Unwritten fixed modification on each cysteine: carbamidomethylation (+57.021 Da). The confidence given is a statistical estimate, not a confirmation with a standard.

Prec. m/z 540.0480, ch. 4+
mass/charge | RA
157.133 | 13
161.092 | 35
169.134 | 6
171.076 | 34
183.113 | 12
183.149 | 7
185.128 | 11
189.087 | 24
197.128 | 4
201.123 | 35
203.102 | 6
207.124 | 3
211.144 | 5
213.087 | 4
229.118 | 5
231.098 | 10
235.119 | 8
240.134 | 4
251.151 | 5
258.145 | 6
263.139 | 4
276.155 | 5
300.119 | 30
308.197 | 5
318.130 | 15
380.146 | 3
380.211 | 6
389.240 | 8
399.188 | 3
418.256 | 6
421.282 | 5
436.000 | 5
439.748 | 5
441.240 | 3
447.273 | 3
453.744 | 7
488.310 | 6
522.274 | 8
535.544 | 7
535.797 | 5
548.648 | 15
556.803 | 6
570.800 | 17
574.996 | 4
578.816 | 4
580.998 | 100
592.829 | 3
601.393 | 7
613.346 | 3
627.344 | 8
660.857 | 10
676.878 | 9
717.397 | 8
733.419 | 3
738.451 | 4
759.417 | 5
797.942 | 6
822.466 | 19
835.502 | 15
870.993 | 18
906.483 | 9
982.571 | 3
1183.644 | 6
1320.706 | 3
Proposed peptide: STEVPPILHSNFPHLVLEK (99%)
Mods: none
Explained intensity: 78%
Organism: Homo sapiens
Peptide ends: one end was not made by the enzyme
Fragment assignments: y2 +EK at 276.16 | y3 +L at 389.24 | y4 +V at 488.31 | y5 +L at 601.39 | y6 +H at 738.45 | y7 +P at 835.50 | y7^2 at 418.26 | y8 +F at 982.57 | y10 +SN at 1183.64 | y11 +H at 1320.71 | y11^2 at 660.86 | y12^2 +L at 717.40 | y14^2 +PI at 822.47 | y14^3 at 548.65 | y15^2 +P at 870.99 | y15^3 at 581.00 | b2 +ST at 189.09 | b3 +E at 318.13 | y2-18 at 258.15 | b2-18 at 171.08 | b3-18 at 300.12 | b4-18 at 399.19 | b10-18^2 at 522.27 | a2 at 161.09 | prec-18^4 at 535.54 | int(VP-28) at 169.13 | int(PI-28) at 183.15 | int(VP) at 197.13 | int(EV-28) at 201.12 | int(TE-28) at 203.10 | int(PH-28) at 207.12 | int(PI) at 211.14 | int(TE-18) at 213.09 | int(EV) at 229.12 | int(TE) at 231.10 | int(PH) at 235.12 | int(LH) at 251.15 | int(PPI) at 308.20 | int(PPIL) at 421.28 | int(PHLV) at 447.27 | prec-18^4 M+1 at 535.80

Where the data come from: Sample source (organism): Homo sapiens. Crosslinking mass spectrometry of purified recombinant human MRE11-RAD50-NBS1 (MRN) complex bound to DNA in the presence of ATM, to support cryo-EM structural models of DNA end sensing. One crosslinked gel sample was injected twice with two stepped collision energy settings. Conditions of this sample: material: purified recombinant MRN complex with ATM and DNA; strain: Expi293F (expression host); treatment: BS3 crosslinking with 80 bp dsDNA, ATP and ATM; extract: in-gel trypsin digest. The digestion used trypsin. Data acquired on Orbitrap Exploris 480. Peaks come from MaxQuant's processed lists, in which most multiply charged fragments are given as 1+.